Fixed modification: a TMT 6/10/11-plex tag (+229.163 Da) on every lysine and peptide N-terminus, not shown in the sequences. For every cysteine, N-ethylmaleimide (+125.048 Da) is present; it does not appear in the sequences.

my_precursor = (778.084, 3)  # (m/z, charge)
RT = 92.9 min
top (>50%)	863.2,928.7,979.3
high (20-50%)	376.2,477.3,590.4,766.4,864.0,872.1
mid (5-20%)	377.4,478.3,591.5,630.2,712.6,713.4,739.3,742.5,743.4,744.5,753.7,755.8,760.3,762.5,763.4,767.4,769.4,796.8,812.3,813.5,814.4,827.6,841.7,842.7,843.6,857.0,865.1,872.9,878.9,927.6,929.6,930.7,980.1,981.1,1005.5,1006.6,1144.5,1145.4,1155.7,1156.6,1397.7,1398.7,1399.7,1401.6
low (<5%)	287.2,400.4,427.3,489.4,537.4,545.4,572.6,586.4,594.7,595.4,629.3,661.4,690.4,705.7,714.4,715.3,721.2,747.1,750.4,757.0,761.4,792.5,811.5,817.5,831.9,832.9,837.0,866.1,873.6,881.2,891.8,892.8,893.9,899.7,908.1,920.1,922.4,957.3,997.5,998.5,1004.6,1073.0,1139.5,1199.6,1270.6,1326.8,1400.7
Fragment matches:
- 376.2: y1 +K
- 477.3: y2 +T
- 590.4: y3 +I
- 661.4: y4 +A
- 762.5: y5 +T
- 545.4: b3 +DIS
- 1144.5: b7
- 872.1: b13++
- 928.7: b14++ +I
- 979.3: b15++ +T
- 712.6: b10-H2O++
- 863.2: b13-H2O++
- 377.4: y1 M+1
- 478.3: y2 M+1
- 591.5: y3 M+1
- 1145.4: b7 M+1
Proposed sequence: DISNCWAPTVETAITK (prob. 0.99)
Molecular formula: C98[13C]8H168N22[15N]2O32S; Protein match: WD repeat-containing protein 43 (Wdr43, Q6ZQL4); Location: 375-390; Protein's organism: Mus musculus; Stretches of unproven order: D1-S3, N4-A7, P8-E11

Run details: The analysed material came from Mus musculus. The enzyme used for digestion was trypsin. Peptides were fragmented with CID and the spectra were recorded on LTQ Orbitrap Velos. Fragment tolerance: 0.5 m/z.